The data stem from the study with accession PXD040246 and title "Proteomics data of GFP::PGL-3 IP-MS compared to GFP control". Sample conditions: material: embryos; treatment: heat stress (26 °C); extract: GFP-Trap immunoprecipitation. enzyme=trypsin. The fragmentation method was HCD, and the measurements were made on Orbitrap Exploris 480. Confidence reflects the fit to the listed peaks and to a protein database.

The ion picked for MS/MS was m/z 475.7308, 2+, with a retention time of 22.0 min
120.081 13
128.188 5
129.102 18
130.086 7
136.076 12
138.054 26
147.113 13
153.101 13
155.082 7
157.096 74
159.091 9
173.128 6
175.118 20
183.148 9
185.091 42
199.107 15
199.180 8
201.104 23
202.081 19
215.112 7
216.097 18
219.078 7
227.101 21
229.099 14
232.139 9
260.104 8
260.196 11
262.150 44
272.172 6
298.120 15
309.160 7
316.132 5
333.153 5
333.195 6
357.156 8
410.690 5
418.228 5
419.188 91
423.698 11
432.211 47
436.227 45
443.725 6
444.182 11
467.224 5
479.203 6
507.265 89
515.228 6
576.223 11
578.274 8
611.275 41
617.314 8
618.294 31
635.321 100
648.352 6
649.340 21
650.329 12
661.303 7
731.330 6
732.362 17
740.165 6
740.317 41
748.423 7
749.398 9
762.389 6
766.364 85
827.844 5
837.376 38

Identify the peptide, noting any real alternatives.
SPMQAGFGR
Match confidence: 99%

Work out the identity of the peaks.
175.118 [y1]; 232.139 [y2]; 436.227 [y4]; 507.265 [y5]; 635.321 [y6]; 766.364 [y7]; 432.211 [y8++]; 185.091 [b2]; 316.132 [b3]; 515.228 [b5]; 215.112 [y2-NH3]; 618.294 [y6-NH3]; 423.698 [y8-NH3++]; 298.120 [b3-H2O]; 157.096 [a2]; 201.104 [internal-PM-CO]; 229.099 [internal-PM]; 260.104 [internal-MQ]; 333.153 [internal-AGFG]; 357.156 [internal-PMQ]; 120.081 [immonium F]

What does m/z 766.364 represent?
The ion at m/z 766.364 is y7, corresponding to the last 7 residues (MQAGFGR), charge 1+.

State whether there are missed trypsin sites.
There are none.